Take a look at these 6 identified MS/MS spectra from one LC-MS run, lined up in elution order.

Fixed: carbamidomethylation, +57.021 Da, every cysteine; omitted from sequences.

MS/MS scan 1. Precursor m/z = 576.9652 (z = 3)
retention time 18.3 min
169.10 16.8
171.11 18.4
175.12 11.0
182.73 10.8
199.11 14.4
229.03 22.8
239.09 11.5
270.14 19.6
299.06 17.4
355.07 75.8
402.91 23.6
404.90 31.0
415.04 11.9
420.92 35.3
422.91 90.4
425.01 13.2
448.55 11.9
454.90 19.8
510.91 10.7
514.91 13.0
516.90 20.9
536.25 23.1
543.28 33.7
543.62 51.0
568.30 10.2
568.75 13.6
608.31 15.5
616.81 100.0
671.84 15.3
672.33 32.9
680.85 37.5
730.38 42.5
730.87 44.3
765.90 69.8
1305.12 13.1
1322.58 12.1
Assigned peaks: {"y(1) +R": 175.12, "y(10)^2+": 616.81, "y(11)^2+ +Q": 680.85, "y(12)^2+ +V": 730.38, "y(13)^2+ +A": 765.90, "y(14)^3+ +P": 543.28, "b(2) +TP": 199.11, "b(3) +A": 270.14, "y(10)-NH3^2+": 608.31, "y(11)-H2O^2+": 671.84, "y(11)-NH3^2+": 672.33, "a(2)": 171.11, "y(14)^3+ isotope": 543.62, "y(12)^2+ isotope": 730.87}
Likeliest peptide: TPAVQPQHSHESVRR
Probability: 0.90
Calculated monoisotopic mass: 1727.8816 Da; Error: -4.5 ppm; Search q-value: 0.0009; Protein match: Protein FAM131B (FAM131B, Q86XD5); Location: 94-108; Taxon: Homo sapiens; Observed mass: 1727.874 Da; Order taken from the database: P6-R14

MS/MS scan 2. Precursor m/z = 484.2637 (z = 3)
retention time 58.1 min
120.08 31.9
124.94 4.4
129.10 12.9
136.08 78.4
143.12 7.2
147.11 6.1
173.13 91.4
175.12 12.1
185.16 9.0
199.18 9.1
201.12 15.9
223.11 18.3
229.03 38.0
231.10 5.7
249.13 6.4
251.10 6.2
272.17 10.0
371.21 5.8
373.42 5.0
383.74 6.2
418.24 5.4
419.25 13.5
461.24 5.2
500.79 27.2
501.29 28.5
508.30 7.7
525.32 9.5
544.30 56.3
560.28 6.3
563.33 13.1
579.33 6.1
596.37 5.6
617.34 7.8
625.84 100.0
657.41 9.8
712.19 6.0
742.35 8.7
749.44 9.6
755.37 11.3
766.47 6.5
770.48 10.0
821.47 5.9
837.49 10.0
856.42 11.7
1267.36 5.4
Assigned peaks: {"y(1) +R": 175.12, "y(2) +P": 272.17, "y(4) +PR": 525.32, "y(5) +A": 596.37, "y(7) +GL": 766.47, "y(7)^2+": 383.74, "y(8) +A": 837.49, "y(8)^2+": 419.25, "y(9)^2+ +Y": 500.79, "y(10)^2+ +S": 544.30, "y(11)^2+ +Y": 625.84, "b(2) +SL": 201.12, "b(7)": 742.35, "y(4)-NH3": 508.30, "y(5)-NH3": 579.33, "y(7)-NH3": 749.44, "a(2)": 173.13, "internal-YS-CO": 223.11, "internal-YS": 251.10, "imm(Y)": 136.08, "y(9)^2+ isotope": 501.29}
Likeliest peptide: SLYSYAGLAPRPR
Probability: 0.99
Calculated monoisotopic mass: 1449.7728 Da; Error: -2.5 ppm; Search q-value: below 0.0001; Protein match: Rho GTPase-activating protein 32 (ARHGAP32, A7KAX9); Location: 1700-1712; Taxon: Homo sapiens; Observed mass: 1449.769 Da; Order taken from the database: S1-L2, P10-R11

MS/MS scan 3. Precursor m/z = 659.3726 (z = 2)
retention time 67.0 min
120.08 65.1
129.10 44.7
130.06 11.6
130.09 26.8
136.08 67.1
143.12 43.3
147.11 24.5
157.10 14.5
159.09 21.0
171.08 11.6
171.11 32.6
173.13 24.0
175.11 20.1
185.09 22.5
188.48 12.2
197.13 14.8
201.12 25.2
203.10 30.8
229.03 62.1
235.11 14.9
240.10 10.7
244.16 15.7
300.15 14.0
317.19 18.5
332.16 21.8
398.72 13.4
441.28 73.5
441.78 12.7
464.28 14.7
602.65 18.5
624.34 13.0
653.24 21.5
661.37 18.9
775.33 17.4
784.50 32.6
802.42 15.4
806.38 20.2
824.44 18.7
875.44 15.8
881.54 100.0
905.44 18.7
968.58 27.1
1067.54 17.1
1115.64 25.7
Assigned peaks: {"y(1) +K": 147.11, "y(8)": 784.50, "y(9) +P": 881.54, "y(9)^2+": 441.28, "y(10) +S": 968.58, "y(11) +F": 1115.64, "b(2) +TT": 203.10, "y(1)-H2O": 129.10, "y(1)-NH3": 130.09, "b(2)-H2O": 185.09, "b(3)-H2O": 332.16, "a(2)": 175.11, "internal-VA-CO": 143.12, "internal-VA": 171.11, "internal-TV-CO": 173.13, "internal-PV": 197.13, "internal-TV": 201.12, "imm(F)": 120.08}
Likeliest peptide: TTFSPPVVAATVK
Probability: 0.90
Calculated monoisotopic mass: 1316.7340 Da; Error: -2.5 ppm; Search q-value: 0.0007; Protein match: Rap1 GTPase-activating protein 2 (RAP1GAP2, Q684P5); Location: 541-553; Taxon: Homo sapiens; Observed mass: 1316.731 Da; Order taken from the database: P6-V12

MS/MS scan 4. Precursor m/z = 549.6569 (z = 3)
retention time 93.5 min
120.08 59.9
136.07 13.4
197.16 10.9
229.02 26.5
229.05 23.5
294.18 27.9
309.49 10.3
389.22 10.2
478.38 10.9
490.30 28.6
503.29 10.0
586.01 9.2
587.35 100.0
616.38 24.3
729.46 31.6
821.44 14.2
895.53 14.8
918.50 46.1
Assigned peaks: {"y(4)": 490.30, "y(5) +P": 587.35, "y(5)^2+": 294.18, "y(7) +SF": 821.44, "y(8) +P": 918.50, "b(4)": 503.29, "b(5) +L": 616.38, "b(6) +L": 729.46, "b(8)-H2O": 895.53, "internal-FQL": 389.22, "imm(F)": 120.08}
Likeliest peptide: KVFQLLPSFPTLTR
Probability: 0.90
Calculated monoisotopic mass: 1645.9556 Da; Error: -4.1 ppm; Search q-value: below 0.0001; Protein match: Kinase suppressor of Ras 1 (KSR1, Q8IVT5); Location: 295-308; Taxon: Homo sapiens; Observed mass: 1645.949 Da; Order taken from the database: K1-Q4, S8-F9, T11-R14

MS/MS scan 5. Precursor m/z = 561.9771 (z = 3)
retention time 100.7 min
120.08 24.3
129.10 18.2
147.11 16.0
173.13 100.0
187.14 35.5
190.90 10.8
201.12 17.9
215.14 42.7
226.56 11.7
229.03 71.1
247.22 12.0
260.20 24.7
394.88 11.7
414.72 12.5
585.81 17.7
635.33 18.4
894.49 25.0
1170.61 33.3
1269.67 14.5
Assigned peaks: {"y(1) +K": 147.11, "y(2) +L": 260.20, "y(7)": 894.49, "y(9) +FE": 1170.61, "y(9)^2+": 585.81, "y(10) +V": 1269.67, "y(10)^2+": 635.33, "b(2) +SL": 201.12, "y(1)-H2O": 129.10, "a(2)": 173.13, "internal-LT-CO": 187.14, "internal-LT": 215.14, "imm(F)": 120.08}
Likeliest peptide: SLTLVFEYLDKDLK
Probability: 0.90
Calculated monoisotopic mass: 1682.9131 Da; Error: -2.1 ppm; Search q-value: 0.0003; Observed mass: 1682.909 Da; Order taken from the database: S1-L2, T3-L4, F6-E7, Y8-D12

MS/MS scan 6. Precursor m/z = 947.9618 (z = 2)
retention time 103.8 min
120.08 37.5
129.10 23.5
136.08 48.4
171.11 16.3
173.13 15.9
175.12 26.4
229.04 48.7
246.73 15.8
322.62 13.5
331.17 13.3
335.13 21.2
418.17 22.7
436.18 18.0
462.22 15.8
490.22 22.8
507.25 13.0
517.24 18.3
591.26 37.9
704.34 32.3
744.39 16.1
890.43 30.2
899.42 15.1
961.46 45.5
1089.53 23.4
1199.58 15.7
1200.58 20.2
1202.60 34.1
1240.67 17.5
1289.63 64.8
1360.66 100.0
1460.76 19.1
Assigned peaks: {"y(4)": 462.22, "y(5) +E": 591.26, "y(6) +L": 704.34, "y(7) +W": 890.43, "y(8) +A": 961.46, "y(9) +Q": 1089.53, "y(10) +L": 1202.60, "y(11) +S": 1289.63, "y(12) +A": 1360.66, "b(3) +YGN": 335.13, "b(4) +T": 436.18, "y(1)-H2O": 129.10, "b(4)-H2O": 418.17, "b(5)-H2O": 517.24, "internal-VA": 171.11, "imm(Y)": 136.08}
Likeliest peptide: YGNTVASLQAWLEDAEK
Probability: 0.99
Calculated monoisotopic mass: 1893.9109 Da; Error: -1.0 ppm; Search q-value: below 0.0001; Protein match: Nesprin-1 (SYNE1, Q8NF91); Location: 618-634; Taxon: Homo sapiens; Observed mass: 1893.909 Da; Order taken from the database: Y1-N3, D14-K17

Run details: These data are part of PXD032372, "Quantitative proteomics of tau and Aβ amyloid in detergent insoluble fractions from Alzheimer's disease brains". The sample material stems from Homo sapiens. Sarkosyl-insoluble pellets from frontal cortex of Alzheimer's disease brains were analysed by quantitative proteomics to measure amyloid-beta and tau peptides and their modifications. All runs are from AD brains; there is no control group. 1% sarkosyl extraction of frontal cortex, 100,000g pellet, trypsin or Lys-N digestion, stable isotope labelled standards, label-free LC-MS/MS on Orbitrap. The digesting enzyme was trypsin. Run on Orbitrap Eclipse, fragmented with HCD.